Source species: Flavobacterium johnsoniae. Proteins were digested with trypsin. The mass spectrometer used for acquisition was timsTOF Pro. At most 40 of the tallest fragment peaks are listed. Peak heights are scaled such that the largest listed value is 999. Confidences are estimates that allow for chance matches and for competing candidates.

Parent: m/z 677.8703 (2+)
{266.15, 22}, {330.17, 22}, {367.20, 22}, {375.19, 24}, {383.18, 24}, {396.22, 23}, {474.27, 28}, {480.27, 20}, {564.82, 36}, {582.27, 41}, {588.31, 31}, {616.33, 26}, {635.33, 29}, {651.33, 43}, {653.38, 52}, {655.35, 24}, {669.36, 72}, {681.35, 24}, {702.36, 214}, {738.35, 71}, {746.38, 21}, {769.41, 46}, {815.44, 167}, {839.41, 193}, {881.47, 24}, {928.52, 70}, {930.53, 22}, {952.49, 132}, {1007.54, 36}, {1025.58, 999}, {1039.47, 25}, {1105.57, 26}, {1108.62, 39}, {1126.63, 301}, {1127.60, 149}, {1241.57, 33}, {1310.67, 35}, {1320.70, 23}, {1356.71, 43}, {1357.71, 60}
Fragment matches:
  375.19 y3 +EAR
  474.27 y4 +V
  588.31 y5 +N
  702.36 y6 +N
  815.44 y7 +L
  928.52 y8 +L
  1025.58 y9 +P
  1126.63 y10 +T
  330.17 b3 +DIT
  653.38 b6 +PLL
  881.47 b8 +NN
  1108.62 y10-H2O
  669.36 parent-NH3++
Top candidate: DITPLLNNVEAR
Estimated confidence: confident, 99%
Precursor error: +0.6 ppm
Intensity explained: 62%
Backbone bonds with an ion: 8 of 11
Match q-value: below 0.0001
Species: Flavobacterium johnsoniae